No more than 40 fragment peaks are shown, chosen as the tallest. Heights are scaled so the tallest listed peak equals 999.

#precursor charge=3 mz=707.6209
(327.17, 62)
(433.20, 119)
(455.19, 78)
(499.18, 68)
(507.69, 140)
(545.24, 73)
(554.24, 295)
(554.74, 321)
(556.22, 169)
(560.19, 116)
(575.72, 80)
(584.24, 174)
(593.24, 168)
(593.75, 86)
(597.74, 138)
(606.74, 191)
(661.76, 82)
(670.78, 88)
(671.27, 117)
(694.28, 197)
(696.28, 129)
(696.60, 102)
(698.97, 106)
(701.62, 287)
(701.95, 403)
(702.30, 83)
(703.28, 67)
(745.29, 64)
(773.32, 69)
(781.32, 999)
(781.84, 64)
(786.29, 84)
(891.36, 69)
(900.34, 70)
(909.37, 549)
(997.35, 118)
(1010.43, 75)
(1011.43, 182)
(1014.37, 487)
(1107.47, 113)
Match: FDC(cam)HPENNPTESTC(cam)E(cam)AR
Confidence in the match: outside chance
Competing matches: FDC(cam)HPENNPTE(cam)STC(cam)EAR - outside chance
Labelled peaks (first sequence): y7 = 909.37, y7 2+ = 455.19, y8 = 1010.43, y9 = 1107.47, y9 2+ = 554.24, b4 = 560.19, b6 = 786.29, b7 = 900.34, b8 = 1014.37, b8 2+ = 507.69, b9 2+ = 556.22, b10 2+ = 606.74, b11 2+ = 671.27, y7-H2O = 891.36, y9-H2O 2+ = 545.24, b8-NH3 = 997.35, b8-NH3 2+ = 499.18, b10-H2O 2+ = 597.74, parent-H2O 3+ = 701.62, parent-NH3 3+ = 701.95, y9 2+ iso1 = 554.74

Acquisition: Species of origin: Adineta vaga. Experimental condition: material: whole animal soluble protein extract. The digesting enzyme was trypsin. Run on timsTOF Pro.